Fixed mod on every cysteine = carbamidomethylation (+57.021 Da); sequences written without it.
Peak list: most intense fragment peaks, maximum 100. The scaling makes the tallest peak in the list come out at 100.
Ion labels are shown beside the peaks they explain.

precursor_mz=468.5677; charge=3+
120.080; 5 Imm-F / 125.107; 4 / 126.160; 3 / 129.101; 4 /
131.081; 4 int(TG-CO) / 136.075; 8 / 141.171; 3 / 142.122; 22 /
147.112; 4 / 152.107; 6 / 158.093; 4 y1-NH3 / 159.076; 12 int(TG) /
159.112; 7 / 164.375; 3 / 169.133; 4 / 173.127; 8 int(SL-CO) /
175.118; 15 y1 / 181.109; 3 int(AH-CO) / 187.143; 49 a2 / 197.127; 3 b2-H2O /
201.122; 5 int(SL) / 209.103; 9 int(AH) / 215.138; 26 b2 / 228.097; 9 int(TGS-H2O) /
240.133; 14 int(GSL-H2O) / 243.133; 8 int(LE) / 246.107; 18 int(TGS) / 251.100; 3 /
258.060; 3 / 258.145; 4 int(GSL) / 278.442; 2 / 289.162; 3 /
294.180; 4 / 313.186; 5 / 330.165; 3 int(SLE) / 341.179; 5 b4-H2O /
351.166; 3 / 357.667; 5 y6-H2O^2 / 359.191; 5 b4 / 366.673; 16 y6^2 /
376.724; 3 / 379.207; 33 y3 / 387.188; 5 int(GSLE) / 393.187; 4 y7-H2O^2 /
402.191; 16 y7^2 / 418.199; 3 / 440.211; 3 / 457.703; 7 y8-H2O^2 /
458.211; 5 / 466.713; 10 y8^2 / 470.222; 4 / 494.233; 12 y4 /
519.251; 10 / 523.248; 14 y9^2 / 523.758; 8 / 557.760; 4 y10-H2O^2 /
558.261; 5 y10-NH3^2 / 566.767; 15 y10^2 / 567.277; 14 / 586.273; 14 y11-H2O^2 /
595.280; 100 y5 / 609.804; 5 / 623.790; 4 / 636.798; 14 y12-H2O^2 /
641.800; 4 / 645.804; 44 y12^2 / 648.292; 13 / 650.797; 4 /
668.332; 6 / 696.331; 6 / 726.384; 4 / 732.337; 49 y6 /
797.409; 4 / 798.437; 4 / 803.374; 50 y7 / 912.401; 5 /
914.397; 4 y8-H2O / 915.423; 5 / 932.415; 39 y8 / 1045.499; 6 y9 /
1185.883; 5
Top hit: ITGSLEAHTN[+0.9840]GFR, 0.99
Modifications: deamidation on N10
Theoretical neutral mass: 1402.6841 Da
Precursor error: -2.0 ppm
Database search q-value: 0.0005
Observed mass: 1402.681 Da
Order not shown by the fragments: G11-F12

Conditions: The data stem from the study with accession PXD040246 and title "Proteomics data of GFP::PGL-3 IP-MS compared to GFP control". Taxon: Caenorhabditis elegans. The digest was prepared with trypsin. Spectra were recorded on Orbitrap Exploris 480 using HCD fragmentation.